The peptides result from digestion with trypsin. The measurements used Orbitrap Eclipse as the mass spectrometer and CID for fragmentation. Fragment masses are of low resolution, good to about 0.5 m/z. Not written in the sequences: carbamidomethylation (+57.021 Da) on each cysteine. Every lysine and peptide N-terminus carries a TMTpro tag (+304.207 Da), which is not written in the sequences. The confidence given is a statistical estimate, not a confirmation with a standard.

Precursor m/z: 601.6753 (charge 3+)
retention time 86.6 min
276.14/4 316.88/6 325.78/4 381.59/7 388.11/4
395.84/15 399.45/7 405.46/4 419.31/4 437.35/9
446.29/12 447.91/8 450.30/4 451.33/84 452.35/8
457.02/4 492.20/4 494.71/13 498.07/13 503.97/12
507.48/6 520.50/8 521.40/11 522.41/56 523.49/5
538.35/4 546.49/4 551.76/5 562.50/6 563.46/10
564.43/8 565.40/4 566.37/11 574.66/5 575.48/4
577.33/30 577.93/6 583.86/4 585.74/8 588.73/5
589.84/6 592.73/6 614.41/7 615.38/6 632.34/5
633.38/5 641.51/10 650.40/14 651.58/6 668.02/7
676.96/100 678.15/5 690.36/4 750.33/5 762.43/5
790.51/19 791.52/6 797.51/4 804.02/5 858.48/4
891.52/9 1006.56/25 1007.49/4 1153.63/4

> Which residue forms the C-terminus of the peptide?
K, that is, lysine.

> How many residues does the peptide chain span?
Residues: 11.

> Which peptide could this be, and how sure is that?
SGIDITDFQAK
Match probability: 99%

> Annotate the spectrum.
b(5)++ (395.84), b(6)-H2O++ (437.35), b(6)++ (446.29), y(1)+ (451.33), y(1)+ iso1 (452.35), b(7)-H2O++ (494.71), b(7)++ (503.97), y(6)++ (507.48), y(2)+ (522.41), y(2)+ iso1 (523.49), b(3)+ (562.50), b(8)++ (577.33), b(9)++ (641.51), y(3)+ (650.40), y(3)+ iso1 (651.58), b(10)++ (676.96), b(5)+ (790.51), b(5)+ iso1 (791.52), y(4)+ (797.51), b(6)+ (891.52), b(7)+ (1006.56), b(7)+ iso1 (1007.49), b(8)+ (1153.63)

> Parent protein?
Nuclear pore complex protein Nup153 (NUP153, P49790), residues 343 to 353.

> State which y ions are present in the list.
y1, y2, y3, y4 and y6.

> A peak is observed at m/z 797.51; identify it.
The peak at m/z 797.51 is the ion y(4)+, which here means the last 4 residues (FQAK), charge 1+.